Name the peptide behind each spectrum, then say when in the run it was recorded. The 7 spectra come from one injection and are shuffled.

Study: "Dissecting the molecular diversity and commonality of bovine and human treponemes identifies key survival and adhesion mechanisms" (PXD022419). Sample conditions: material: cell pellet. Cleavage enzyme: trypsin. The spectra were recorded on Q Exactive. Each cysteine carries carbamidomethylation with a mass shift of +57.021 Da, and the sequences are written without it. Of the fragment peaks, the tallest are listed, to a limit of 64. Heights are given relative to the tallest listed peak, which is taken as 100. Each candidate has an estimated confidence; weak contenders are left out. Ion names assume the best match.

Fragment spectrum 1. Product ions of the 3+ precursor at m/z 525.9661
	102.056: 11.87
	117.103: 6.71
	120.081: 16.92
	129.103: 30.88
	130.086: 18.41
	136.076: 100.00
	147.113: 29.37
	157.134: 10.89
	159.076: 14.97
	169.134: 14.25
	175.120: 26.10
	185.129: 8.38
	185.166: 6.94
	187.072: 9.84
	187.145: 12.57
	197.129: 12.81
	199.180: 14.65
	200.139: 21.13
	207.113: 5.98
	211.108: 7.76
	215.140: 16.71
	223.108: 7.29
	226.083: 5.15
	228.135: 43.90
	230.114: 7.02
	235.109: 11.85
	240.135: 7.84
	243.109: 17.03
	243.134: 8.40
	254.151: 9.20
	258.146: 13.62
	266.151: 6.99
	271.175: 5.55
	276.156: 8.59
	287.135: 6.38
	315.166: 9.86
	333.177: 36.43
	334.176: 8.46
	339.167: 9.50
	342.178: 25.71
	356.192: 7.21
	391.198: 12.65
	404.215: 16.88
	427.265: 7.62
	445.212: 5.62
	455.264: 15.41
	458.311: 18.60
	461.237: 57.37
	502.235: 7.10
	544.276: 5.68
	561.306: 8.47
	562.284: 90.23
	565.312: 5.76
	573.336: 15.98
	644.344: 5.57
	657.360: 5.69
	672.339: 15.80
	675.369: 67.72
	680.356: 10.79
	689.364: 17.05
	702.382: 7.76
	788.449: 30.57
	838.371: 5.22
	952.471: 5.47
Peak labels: [(147.113, "y1"), (276.156, "y2"), (333.177, "y3"), (404.215, "y4"), (461.237, "y5"), (562.284, "y6"), (675.369, "y7"), (788.449, "y8"), (228.135, "b2"), (342.178, "b3"), (455.264, "b4"), (689.364, "b6"), (129.103, "y1-H2O"), (130.086, "y1-NH3"), (258.146, "y2-H2O"), (315.166, "y3-H2O"), (544.276, "y6-H2O"), (657.360, "y7-H2O"), (211.108, "b2-NH3"), (672.339, "b6-NH3"), (200.139, "a2"), (427.265, "a4"), (159.076, "internal TG"), (187.072, "internal GE"), (187.145, "internal LT-CO"), (197.129, "internal LT-H2O"), (207.113, "internal YA-CO"), (215.140, "internal LT"), (230.114, "internal TGA"), (235.109, "internal YA"), (243.109, "internal QN"), (287.135, "internal TGAG"), (334.176, "internal YAV"), (356.192, "internal QNI"), (391.198, "internal NIY"), (102.056, "immonium E"), (136.076, "immonium Y")]
Peptide: VQNIYAVILTGAGEK
Match confidence: near certain
Not ruled out: none in contention
Eluted at 61.9 min

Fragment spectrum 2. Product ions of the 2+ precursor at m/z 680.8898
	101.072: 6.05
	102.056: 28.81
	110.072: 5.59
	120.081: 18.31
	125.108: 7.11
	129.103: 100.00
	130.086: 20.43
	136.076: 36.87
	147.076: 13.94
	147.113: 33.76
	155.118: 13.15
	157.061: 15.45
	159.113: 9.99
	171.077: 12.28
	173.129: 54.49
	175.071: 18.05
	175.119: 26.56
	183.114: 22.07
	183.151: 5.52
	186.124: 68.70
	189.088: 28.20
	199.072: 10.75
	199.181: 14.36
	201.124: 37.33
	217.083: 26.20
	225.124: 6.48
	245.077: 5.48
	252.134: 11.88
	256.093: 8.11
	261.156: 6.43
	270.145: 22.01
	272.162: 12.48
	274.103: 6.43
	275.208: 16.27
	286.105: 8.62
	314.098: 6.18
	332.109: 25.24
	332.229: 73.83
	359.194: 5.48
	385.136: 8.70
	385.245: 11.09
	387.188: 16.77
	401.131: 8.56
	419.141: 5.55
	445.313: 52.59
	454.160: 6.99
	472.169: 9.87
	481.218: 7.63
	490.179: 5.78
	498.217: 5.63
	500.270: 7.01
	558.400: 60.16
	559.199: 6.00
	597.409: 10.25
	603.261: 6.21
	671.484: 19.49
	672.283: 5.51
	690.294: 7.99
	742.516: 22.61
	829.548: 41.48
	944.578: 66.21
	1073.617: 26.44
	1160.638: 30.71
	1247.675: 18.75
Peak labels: [(147.113, "y1"), (275.208, "y2"), (332.229, "y3"), (445.313, "y4"), (558.400, "y5"), (671.484, "y6"), (742.516, "y7"), (829.548, "y8"), (944.578, "y9"), (1073.617, "y10"), (1160.638, "y11"), (1247.675, "y12"), (201.124, "b2"), (690.294, "b7"), (129.103, "y1-H2O"), (130.086, "y1-NH3"), (183.114, "b2-H2O"), (270.145, "b3-H2O"), (672.283, "b7-H2O"), (173.129, "a2"), (147.076, "internal SS-CO"), (157.061, "internal SS-H2O"), (175.071, "internal SS"), (186.124, "internal GK"), (189.088, "internal SE-CO"), (199.072, "internal SE-H2O"), (217.083, "internal SE"), (245.077, "internal ED"), (256.093, "internal DSA-H2O"), (272.162, "internal SAI"), (274.103, "internal DSA"), (314.098, "internal SED-H2O"), (332.109, "internal SED"), (385.245, "internal SAIL"), (387.188, "internal DSAI"), (419.141, "internal SSED"), (102.056, "immonium E")]
Peptide: LSSEDSAILIGKK
Match confidence: near certain
Not ruled out: none in contention
Eluted at 34.9 min

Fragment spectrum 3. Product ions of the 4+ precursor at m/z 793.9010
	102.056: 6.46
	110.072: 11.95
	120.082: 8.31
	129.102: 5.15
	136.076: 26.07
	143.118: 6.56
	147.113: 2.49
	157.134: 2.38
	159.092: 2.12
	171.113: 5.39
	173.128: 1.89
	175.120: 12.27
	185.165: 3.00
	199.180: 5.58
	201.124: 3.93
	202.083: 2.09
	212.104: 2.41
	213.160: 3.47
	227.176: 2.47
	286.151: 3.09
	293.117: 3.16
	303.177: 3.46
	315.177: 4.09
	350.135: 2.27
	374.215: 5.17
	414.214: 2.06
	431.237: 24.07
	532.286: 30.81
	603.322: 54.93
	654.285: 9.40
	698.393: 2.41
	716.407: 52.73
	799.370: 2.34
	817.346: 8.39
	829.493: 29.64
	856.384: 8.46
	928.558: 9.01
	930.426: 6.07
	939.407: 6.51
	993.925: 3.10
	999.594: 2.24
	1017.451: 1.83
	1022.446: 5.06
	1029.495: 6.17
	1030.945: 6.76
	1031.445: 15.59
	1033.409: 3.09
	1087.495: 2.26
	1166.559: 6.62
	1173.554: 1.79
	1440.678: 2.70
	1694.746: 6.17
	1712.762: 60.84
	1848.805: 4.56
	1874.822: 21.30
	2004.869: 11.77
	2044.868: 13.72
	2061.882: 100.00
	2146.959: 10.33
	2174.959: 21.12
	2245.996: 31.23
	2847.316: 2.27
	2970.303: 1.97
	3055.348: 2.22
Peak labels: [(175.120, "y1"), (303.177, "y3"), (374.215, "y4"), (431.237, "y5"), (532.286, "y6"), (603.322, "y7"), (716.407, "y8"), (829.493, "y9"), (928.558, "y10"), (999.594, "y11"), (202.083, "b2"), (654.285, "b6"), (817.346, "b7"), (930.426, "b8"), (1029.495, "b9"), (1166.559, "b10"), (856.384, "b16++"), (1874.822, "b17"), (1030.945, "b19++"), (1087.495, "b20++"), (286.151, "y3-NH3"), (414.214, "y5-NH3"), (698.393, "y8-H2O"), (1694.746, "b16-NH3"), (993.925, "b18-NH3++"), (1022.446, "b19-NH3++"), (143.118, "internal GL-CO"), (171.113, "internal GL"), (173.128, "internal SL-CO"), (185.165, "internal IV-CO"), (199.180, "internal LI-CO"), (201.124, "internal SL"), (213.160, "internal IV"), (227.176, "internal LI"), (350.135, "internal YEG"), (102.056, "immonium E"), (110.072, "immonium H"), (136.076, "immonium Y"), (1031.445, "b19++ 13C")]
Peptide: SNDSLHYIVHGTNGTDYEGLAVLIATGAGAR
Match confidence: near certain
Not ruled out: none in contention
Eluted at 79.5 min

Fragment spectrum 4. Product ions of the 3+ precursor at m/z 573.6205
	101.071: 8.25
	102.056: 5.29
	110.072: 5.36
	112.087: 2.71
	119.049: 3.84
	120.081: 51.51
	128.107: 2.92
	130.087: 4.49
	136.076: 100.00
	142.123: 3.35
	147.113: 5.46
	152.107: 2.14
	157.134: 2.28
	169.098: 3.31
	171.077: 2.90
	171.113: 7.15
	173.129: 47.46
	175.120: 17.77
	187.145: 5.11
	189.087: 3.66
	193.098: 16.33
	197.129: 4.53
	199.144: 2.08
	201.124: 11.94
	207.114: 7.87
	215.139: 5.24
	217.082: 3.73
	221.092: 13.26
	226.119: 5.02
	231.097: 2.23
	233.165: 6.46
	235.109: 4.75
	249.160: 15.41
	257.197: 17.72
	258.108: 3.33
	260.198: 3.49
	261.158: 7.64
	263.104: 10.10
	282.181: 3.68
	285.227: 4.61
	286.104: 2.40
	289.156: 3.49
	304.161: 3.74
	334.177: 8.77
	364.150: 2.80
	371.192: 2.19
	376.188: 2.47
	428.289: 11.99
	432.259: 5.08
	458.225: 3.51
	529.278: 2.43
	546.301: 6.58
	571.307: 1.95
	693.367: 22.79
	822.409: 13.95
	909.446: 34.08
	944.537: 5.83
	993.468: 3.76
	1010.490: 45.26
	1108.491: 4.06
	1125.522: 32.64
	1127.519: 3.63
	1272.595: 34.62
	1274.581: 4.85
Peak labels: [(175.120, "y1"), (304.161, "y2"), (432.259, "y3"), (546.301, "y4"), (693.367, "y5"), (822.409, "y6"), (909.446, "y7"), (1010.490, "y8"), (1125.522, "y9"), (1272.595, "y10"), (171.113, "b2"), (334.177, "b3"), (529.278, "y4-NH3"), (993.468, "y8-NH3"), (1108.491, "y9-NH3"), (171.077, "internal TS-H2O"), (189.087, "internal TS"), (193.098, "internal GY-CO"), (217.082, "internal DT"), (221.092, "internal GY"), (235.109, "internal FD-CO"), (263.104, "internal FD"), (364.150, "internal FDT"), (376.188, "internal IFD"), (102.056, "immonium E"), (112.087, "immonium R-NH3"), (120.081, "immonium F"), (136.076, "immonium Y")]
Peptide: IGYIFDTSEFNKER
Match confidence: near certain
Not ruled out: none in contention
Eluted at 52.6 min

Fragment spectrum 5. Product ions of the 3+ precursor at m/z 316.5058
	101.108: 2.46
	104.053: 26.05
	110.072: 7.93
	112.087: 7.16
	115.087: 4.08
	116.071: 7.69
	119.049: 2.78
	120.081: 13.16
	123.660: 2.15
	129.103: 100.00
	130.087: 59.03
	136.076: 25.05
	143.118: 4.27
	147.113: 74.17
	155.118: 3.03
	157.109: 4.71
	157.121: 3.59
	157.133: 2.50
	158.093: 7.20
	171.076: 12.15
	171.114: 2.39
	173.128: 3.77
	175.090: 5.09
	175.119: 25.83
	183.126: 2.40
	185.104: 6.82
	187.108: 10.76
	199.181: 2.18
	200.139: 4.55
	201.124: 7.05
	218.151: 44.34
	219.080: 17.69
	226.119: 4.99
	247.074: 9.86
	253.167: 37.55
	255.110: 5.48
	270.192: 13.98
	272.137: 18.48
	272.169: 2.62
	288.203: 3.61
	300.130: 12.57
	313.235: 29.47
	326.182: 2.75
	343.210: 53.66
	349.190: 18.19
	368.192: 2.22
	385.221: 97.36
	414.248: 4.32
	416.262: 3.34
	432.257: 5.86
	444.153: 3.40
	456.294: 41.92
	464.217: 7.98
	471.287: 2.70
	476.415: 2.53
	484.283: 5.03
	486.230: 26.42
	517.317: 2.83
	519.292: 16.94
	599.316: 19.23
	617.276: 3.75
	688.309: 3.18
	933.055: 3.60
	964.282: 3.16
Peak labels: [(147.113, "y1"), (218.151, "y2"), (349.190, "y3"), (464.217, "y4"), (270.192, "b2"), (385.221, "b3"), (484.283, "b4"), (599.316, "b5"), (129.103, "y1-H2O"), (130.087, "y1-NH3"), (200.139, "y2-H2O"), (201.124, "y2-NH3"), (253.167, "b2-NH3"), (368.192, "b3-NH3"), (456.294, "a4"), (219.080, "internal DM-CO"), (247.074, "internal DM"), (272.137, "internal RD"), (486.230, "internal RDVD"), (101.108, "immonium K"), (104.053, "immonium M"), (112.087, "immonium R-NH3")]
Peptide: IRDVDMAK
Match confidence: near certain
Not ruled out: none in contention
Eluted at 19.8 min

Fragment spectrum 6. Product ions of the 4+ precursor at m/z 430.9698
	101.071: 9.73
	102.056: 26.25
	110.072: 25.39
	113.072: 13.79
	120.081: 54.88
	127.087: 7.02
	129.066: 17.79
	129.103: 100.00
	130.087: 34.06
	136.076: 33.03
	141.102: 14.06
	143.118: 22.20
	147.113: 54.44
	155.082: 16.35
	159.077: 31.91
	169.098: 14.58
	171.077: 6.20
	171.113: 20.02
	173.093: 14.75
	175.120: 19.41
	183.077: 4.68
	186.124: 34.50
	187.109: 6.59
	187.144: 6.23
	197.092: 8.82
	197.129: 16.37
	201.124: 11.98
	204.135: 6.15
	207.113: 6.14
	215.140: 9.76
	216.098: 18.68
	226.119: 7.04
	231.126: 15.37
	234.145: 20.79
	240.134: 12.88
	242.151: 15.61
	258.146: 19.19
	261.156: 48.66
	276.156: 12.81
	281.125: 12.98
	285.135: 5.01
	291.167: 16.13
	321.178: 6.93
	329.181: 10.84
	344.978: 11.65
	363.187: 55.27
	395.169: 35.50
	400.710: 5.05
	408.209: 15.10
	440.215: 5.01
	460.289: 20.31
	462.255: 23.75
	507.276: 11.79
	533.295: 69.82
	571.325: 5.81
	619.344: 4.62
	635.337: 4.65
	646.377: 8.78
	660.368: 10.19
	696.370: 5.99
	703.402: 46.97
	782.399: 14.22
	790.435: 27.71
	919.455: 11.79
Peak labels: [(147.113, "y1"), (234.145, "y2"), (321.178, "y3"), (408.209, "y4"), (507.276, "y5"), (635.337, "y6"), (782.399, "y7"), (216.098, "b2"), (129.103, "y1-H2O"), (130.087, "y1-NH3"), (101.071, "immonium Q"), (102.056, "immonium E"), (110.072, "immonium H"), (120.081, "immonium F")]
Peptide: TNVETEKHFQVSSSK
Match confidence: near certain
Not ruled out: none in contention
Eluted at 20.9 min

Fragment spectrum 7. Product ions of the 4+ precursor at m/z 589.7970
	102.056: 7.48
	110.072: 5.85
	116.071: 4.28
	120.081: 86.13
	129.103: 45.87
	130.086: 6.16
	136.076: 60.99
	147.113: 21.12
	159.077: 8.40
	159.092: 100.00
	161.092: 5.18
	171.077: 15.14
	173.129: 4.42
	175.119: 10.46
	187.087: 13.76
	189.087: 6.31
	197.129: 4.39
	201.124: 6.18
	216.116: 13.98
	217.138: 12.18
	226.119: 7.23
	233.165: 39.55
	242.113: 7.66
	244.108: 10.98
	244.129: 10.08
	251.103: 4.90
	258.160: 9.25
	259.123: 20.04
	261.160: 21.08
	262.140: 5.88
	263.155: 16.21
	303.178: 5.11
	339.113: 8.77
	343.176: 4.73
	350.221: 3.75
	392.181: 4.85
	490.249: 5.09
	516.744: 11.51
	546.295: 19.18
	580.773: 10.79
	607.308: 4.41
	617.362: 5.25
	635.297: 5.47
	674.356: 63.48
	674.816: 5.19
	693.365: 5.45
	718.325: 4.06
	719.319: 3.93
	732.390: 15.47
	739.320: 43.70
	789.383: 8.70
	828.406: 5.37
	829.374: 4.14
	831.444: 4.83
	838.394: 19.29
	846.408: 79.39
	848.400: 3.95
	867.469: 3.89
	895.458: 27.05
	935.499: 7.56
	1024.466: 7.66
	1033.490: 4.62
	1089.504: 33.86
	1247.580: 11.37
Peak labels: [(147.113, "y1"), (546.295, "y5"), (674.356, "y7"), (789.383, "y8"), (846.408, "y9"), (516.744, "y10++"), (1089.504, "y11"), (580.773, "y12++"), (1247.580, "y13"), (674.816, "y14++"), (261.160, "b2"), (617.362, "b5"), (732.390, "b6"), (895.458, "b7"), (129.103, "y1-H2O"), (130.086, "y1-NH3"), (828.406, "y9-H2O"), (829.374, "y9-NH3"), (244.129, "b4-NH3++"), (233.165, "a2"), (159.077, "internal SA"), (161.092, "internal TS-CO"), (171.077, "internal TS-H2O"), (189.087, "internal TS"), (244.108, "internal GW"), (392.181, "internal IDY"), (102.056, "immonium E"), (120.081, "immonium F"), (136.076, "immonium Y"), (159.092, "immonium W")]
Peptide: FIDKIDYITSAGWGDGAGGREK
Match confidence: near certain
Not ruled out: none in contention
Eluted at 51.7 min